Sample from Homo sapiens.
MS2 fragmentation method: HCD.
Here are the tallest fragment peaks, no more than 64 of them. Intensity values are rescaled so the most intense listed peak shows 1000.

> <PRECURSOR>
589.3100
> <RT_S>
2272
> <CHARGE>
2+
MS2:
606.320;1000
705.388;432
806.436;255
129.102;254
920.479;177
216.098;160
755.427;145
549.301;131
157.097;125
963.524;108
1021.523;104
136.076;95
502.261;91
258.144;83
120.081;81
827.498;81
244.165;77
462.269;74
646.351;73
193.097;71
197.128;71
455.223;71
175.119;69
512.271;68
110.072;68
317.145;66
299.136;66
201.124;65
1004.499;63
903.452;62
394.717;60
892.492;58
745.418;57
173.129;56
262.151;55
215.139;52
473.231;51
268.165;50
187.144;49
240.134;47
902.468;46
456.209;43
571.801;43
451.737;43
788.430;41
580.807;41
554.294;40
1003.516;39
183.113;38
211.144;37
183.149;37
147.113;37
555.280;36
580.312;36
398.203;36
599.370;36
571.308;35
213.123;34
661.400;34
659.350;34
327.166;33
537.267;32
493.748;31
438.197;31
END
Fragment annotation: y1 175.119, y2 262.151, y4 462.269, y5 549.301, y6 606.320, y7 705.388, y8 806.436, y9 920.479, y10 1021.523, b1 157.097, b2 258.144, b4 473.231, b10 1003.516, y8-H2O 788.430, y8-H2O++ 394.717, y9-H2O 902.468, y9-NH3 903.452, y9-H2O++ 451.737, y10-NH3 1004.499, y10-H2O++ 502.261, b2-H2O 240.134, b4-H2O 455.223, b4-NH3 456.209, b5-H2O 554.294, b5-NH3 555.280, a1 129.102, p-H2O++ 580.312, int TV-CO 173.129, int TV-H2O 183.113, int TV 201.124, int TN 216.098, int TNT-H2O 299.136, int TNT 317.145
Sequence: [Carbamyl]-ITNTVGSSISR [0.99]
Formula: C47H84N16O19
Theoretical neutral mass: 1176.6099 Da
Intensity explained: 70%
From protein: Glutamine--fructose-6-phosphate aminotransferase [isomerizing] 1 (GFPT1, Q06210)
Protein positions: 464-474
Taxon: Homo sapiens
Precursor neutral mass: 1176.605 Da
Order not fixed by the main ion series: S8-I9